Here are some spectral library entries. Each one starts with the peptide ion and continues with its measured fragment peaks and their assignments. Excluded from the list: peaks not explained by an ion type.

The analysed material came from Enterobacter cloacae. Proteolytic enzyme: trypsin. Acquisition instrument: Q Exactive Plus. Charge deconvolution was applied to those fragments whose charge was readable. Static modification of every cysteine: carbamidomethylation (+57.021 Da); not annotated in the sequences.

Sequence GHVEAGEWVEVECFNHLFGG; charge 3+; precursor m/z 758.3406
[
[1993.895,9%] [b17]
[1880.798,14%] [b16]
[1743.754,7%] [b15]
[1322.599,5%] [b12]
[1308.573,11%] [y11]
[1290.565,5%] [y11-18]
[1193.564,11%] [b11]
[1179.530,11%] [y10]
[1094.493,49%] [b10]
[1080.459,18%] [y9]
[1066.503,4%] [a10]
[1062.450,6%] [y9-18]
[965.450,42%] [b9]
[951.412,15%] [y8]
[937.458,7%] [a9]
[866.383,100%] [b8]
[838.388,20%] [a8]
[791.379,9%] [y7]
[680.302,64%] [b7]
[652.309,5%] [a7]
[644.315,11%] [y6]
[559.210,6%] [internal CFNH]
[551.258,11%] [b6]
[530.276,8%] [y5]
[512.264,7%] [internal FNHL]
[494.238,16%] [b5]
[423.200,13%] [b4]
[415.196,4%] [internal EWV]
[399.179,5%] [internal FNH]
[365.193,5%] [internal NHL]
[357.176,5%] [internal VEAG]
[294.157,13%] [b3]
[280.132,8%] [y3]
[252.111,4%] [internal NH]
[251.151,7%] [internal HL]
[229.119,15%] [internal VE]
[205.098,5%] [internal FG]
[201.124,12%] [internal VE-28]
[195.090,13%] [b2]
[159.092,55%] [W immonium]
]
P(correct): 99%

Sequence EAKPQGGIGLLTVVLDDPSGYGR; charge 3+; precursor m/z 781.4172
[
[1363.801,3%] [b14]
[1345.779,2%] [b14-18]
[1278.633,5%] [y12]
[1264.731,7%] [b13]
[1246.717,13%] [b13-18]
[1177.587,10%] [y11]
[1165.662,12%] [b12]
[1147.650,40%] [b12-18]
[1078.518,45%] [y10]
[1064.617,12%] [b11]
[1061.501,1%] [y10-17]
[1060.510,1%] [y10-18]
[1046.604,3%] [b11-18]
[1036.615,2%] [a11]
[979.450,49%] [y9]
[961.433,2%] [y9-18]
[951.529,19%] [b10]
[933.521,8%] [b10-18]
[923.532,3%] [a10]
[866.365,43%] [y8]
[838.443,11%] [b9]
[820.431,2%] [b9-18]
[763.408,3%] [b8-18]
[751.337,20%] [y7]
[668.331,1%] [b7]
[636.311,100%] [y6]
[619.287,2%] [y6-17]
[618.300,1%] [y6-18]
[554.294,2%] [b5]
[539.256,4%] [y5]
[453.245,4%] [internal PQGGI]
[452.226,2%] [y4]
[425.250,2%] [internal AKPQ]
[395.203,1%] [y3]
[344.146,1%] [internal LDD]
[329.183,2%] [b3]
[311.171,2%] [b3-18]
[300.191,1%] [internal TVV]
[285.157,1%] [internal GGIG]
[232.141,3%] [y2]
[229.119,2%] [internal LD]
[226.119,2%] [internal PQ]
[215.139,2%] [internal LT]
[213.160,2%] [internal VL]
[201.124,5%] [internal TV]
[200.140,3%] [internal AK]
[199.145,1%] [internal VV]
[197.129,4%] [internal LT-18]
[186.088,1%] [internal QG]
[185.165,3%] [internal VL-28]
[183.113,1%] [internal TV-18]
[175.119,2%] [y1]
[173.129,3%] [internal TV-28]
[171.150,2%] [internal VV-28]
[171.113,3%] [internal GI]
]
P(correct): 99%

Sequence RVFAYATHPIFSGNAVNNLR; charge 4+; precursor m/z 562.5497
[
[1632.832,25%] [b15]
[1561.797,71%] [b14]
[1533.797,20%] [a14]
[1447.756,15%] [b13]
[1429.737,13%] [b13-18]
[1390.738,10%] [b12]
[1303.699,25%] [b11]
[1275.708,11%] [a11]
[1156.630,37%] [b10]
[1128.636,28%] [a10]
[1043.548,8%] [b9]
[946.493,41%] [b8]
[918.499,4%] [a8]
[809.432,12%] [b7]
[791.423,3%] [b7-18]
[772.398,11%] [b14-18^2]
[708.387,4%] [b6]
[687.359,11%] [b12-17^2]
[686.865,8%] [b12-18^2]
[643.343,2%] [b11-18^2]
[637.347,4%] [b5]
[615.358,28%] [y5]
[598.332,2%] [y5-17]
[516.291,100%] [y4]
[499.264,12%] [y4-17]
[473.750,15%] [b8^2]
[464.750,3%] [b8-18^2]
[402.247,9%] [y3]
[385.219,2%] [y3-17]
[358.215,2%] [internal PIF]
[288.204,3%] [y2]
[285.157,2%] [internal NAV]
[271.178,3%] [y2-17]
[235.106,5%] [internal AY]
[229.094,3%] [internal NN]
[228.135,4%] [internal NL]
[214.119,2%] [internal VN]
[211.144,3%] [internal PI]
[207.113,8%] [internal AY-28]
[186.088,4%] [internal NA]
[183.150,7%] [internal PI-28]
[175.119,15%] [y1]
[171.113,5%] [internal AV]
[158.093,2%] [y1-17]
]
P(correct): 99%

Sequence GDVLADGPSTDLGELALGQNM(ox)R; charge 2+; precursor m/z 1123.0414
[
[1860.875,44%] [y18]
[1796.876,26%] [y18-64]
[1789.841,64%] [y17]
[1771.818,10%] [y17-18]
[1725.846,68%] [y17-64]
[1674.814,96%] [y16]
[1656.798,13%] [y16-18]
[1617.792,80%] [y15]
[1610.817,64%] [y16-64]
[1553.793,57%] [y15-64]
[1520.734,12%] [y14]
[1456.749,7%] [y14-64]
[1433.711,23%] [y13]
[1369.708,13%] [y13-64]
[1332.658,43%] [y12]
[1268.662,26%] [y12-64]
[1217.631,44%] [y11]
[1153.634,27%] [y11-64]
[1104.548,73%] [y10]
[1086.530,6%] [y10-18]
[1047.530,20%] [y9]
[1040.551,45%] [y10-64]
[983.531,6%] [y9-64]
[918.486,45%] [y8]
[913.429,4%] [b10]
[895.418,7%] [y17^2]
[854.491,18%] [y8-64]
[805.400,68%] [y7]
[741.402,29%] [y7-64]
[734.363,63%] [y6]
[670.365,27%] [y6-64]
[628.296,9%] [b7]
[621.278,100%] [y5]
[610.287,5%] [b7-18]
[571.274,13%] [b6]
[564.258,10%] [y4]
[557.280,41%] [y5-64]
[553.263,12%] [b6-18]
[543.280,5%] [a6]
[500.259,7%] [y4-64]
[456.246,18%] [b5]
[436.198,20%] [y3]
[428.251,13%] [a5]
[401.168,9%] [internal PSTD]
[399.225,5%] [internal DVLA]
[385.209,24%] [b4]
[372.198,6%] [y3-64]
[357.215,11%] [a4]
[357.178,9%] [internal LADG]
[343.162,12%] [internal GPST]
[322.156,6%] [y2]
[300.155,12%] [internal LAD]
[272.125,86%] [b3]
[244.130,12%] [a3]
[244.094,4%] [internal ADG]
[213.160,8%] [internal VL]
[175.119,13%] [y1]
]
P(correct): 99%

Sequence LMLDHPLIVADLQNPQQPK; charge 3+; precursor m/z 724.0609
[
[1573.842,10%] [b14]
[1332.732,5%] [y12-18]
[1331.755,9%] [b12]
[1218.658,88%] [b11]
[1138.580,7%] [y10]
[1103.632,14%] [b10]
[1067.548,10%] [y9]
[1050.534,4%] [y9-17]
[1032.598,31%] [b9]
[952.524,6%] [y8]
[933.530,55%] [b8]
[905.526,12%] [a8]
[839.445,29%] [y7]
[822.416,27%] [y7-17]
[820.454,18%] [b7]
[711.381,51%] [y6]
[694.361,5%] [y6-17]
[610.303,18%] [b5]
[597.338,100%] [y5]
[582.310,8%] [a5]
[500.287,6%] [y4]
[468.221,11%] [internal QNPQ]
[410.719,5%] [b7^2]
[372.227,7%] [y3]
[355.196,12%] [y3-17]
[354.216,6%] [y3-18]
[354.179,25%] [b6^2]
[286.142,11%] [internal VAD]
[245.132,7%] [b2]
[244.166,33%] [y2]
[243.110,8%] [internal QN]
[242.151,8%] [internal LQ]
[226.155,5%] [y2-18]
[226.119,14%] [internal PQ]
[217.137,13%] [a2]
[171.113,7%] [internal VA]
]
P(correct): 99%